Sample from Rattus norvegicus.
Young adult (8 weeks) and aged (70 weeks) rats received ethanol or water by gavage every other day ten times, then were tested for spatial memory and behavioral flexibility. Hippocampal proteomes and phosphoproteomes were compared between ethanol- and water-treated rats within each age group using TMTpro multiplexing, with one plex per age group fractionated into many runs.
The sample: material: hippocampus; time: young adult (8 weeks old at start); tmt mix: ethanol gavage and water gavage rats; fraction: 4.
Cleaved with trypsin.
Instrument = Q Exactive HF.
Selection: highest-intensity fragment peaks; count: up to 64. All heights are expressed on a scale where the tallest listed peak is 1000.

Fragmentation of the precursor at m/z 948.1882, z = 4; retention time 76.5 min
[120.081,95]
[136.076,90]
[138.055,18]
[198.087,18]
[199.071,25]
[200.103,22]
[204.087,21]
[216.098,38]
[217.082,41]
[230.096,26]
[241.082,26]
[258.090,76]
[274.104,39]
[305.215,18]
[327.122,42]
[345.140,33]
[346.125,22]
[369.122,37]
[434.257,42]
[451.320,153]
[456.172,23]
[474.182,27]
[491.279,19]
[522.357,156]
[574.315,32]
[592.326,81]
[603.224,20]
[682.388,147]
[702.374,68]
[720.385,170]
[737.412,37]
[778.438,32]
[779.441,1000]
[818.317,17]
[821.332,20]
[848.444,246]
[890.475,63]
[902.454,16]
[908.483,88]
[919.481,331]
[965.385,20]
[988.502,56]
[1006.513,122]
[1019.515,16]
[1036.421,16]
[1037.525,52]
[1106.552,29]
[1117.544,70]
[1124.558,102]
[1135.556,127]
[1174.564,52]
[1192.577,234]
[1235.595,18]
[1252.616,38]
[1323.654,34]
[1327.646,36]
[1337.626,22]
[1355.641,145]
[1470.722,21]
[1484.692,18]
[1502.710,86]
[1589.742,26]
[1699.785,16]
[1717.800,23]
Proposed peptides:
  [TMTpro]-EGTQQASEGYFSQSQEEEFAQSEEPC[Carbamidomethyl]AK[TMTpro] | confident, 99%
Calculated mass: 3788.7245 Da
Explained intensity: 93%
Cleavages seen: 23 of 27
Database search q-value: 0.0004
Protein: Drebrin (Dbn1, Q07266)
Position in protein: 646-673
Protein's organism: Rattus norvegicus
Precursor neutral mass: 3788.724 Da
Order taken from the database: S14-E18
Peak identities:
[120.081,95] imm. F
[136.076,90] imm. Y
[138.055,18] ?
[198.087,18] int(SQ-H2O)
[199.071,25] int(SE-H2O)
[200.103,22] int(QA)
[204.087,21] ?
[216.098,38] int(SQ)
[217.082,41] int(SE)
[230.096,26] int(PC[Carbamidomethyl]-CO)
[241.082,26] ?
[258.090,76] int(PC[Carbamidomethyl])
[274.104,39] int(SEG)
[305.215,18] tag ion
[327.122,42] ?
[345.140,33] int(SQE)
[346.125,22] int(SEE)
[369.122,37] ?
[434.257,42] b1+
[451.320,153] y1+
[456.172,23] ?
[474.182,27] int(SQEE)
[491.279,19] b2+
[522.357,156] y2+
[574.315,32] b3-H2O+
[592.326,81] b3+
[603.224,20] ?
[682.388,147] y3+
[702.374,68] b4-H2O+
[720.385,170] b4+
[737.412,37] ?
[778.438,32] ?
[779.441,1000] y4+
[818.317,17] ?
[821.332,20] ?
[848.444,246] b5+
[890.475,63] y5-H2O+
[902.454,16] b6-NH3+
[908.483,88] y5+
[919.481,331] b6+
[965.385,20] ?
[988.502,56] b7-H2O+
[1006.513,122] b7+
[1019.515,16] y6-H2O+
[1036.421,16] ?
[1037.525,52] y6+
[1106.552,29] y7-H2O+
[1117.544,70] b8-H2O+
[1124.558,102] y7+
[1135.556,127] b8+
[1174.564,52] b9-H2O+
[1192.577,234] b9+
[1235.595,18] y8-NH3+
[1252.616,38] y8+
[1323.654,34] y9+
[1327.646,36] a10+
[1337.626,22] b10-H2O+
[1355.641,145] b10+
[1470.722,21] y10+
[1484.692,18] b11-H2O+
[1502.710,86] b11+
[1589.742,26] b12+
[1699.785,16] b13-H2O+
[1717.800,23] b13+